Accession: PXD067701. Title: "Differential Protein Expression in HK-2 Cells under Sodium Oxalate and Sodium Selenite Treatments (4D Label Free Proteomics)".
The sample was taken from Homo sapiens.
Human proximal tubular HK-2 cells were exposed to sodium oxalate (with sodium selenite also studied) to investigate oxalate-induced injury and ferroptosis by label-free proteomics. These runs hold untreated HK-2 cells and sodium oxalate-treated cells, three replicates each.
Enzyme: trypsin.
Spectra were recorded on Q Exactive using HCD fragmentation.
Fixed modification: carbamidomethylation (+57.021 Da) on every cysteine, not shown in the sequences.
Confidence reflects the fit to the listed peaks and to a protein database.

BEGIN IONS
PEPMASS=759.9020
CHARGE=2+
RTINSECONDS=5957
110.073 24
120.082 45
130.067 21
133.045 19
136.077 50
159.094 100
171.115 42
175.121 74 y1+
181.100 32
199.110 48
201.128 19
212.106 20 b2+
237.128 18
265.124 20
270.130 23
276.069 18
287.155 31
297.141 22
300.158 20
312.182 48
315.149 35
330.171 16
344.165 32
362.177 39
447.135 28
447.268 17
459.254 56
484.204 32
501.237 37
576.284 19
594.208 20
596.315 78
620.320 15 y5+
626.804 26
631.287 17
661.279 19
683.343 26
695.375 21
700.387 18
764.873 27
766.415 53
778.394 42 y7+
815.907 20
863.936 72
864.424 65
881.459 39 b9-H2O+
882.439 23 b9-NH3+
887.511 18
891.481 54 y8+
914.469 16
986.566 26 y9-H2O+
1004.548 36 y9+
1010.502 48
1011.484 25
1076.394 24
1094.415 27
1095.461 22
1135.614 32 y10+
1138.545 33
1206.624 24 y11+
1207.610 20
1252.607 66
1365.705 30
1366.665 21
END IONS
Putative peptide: NPTAMLLSASNMLR
Probability correct: 0.99
PTMs: none; Monoisotopic mass: 1517.7694 Da; Precursor mass error: +13.2 ppm; Bonds covered: 8 of 13; Organism: Homo sapiens; Termini: one end was not made by the enzyme; Residues the ladder does not order: N1-P2, S8-A9, S10-L13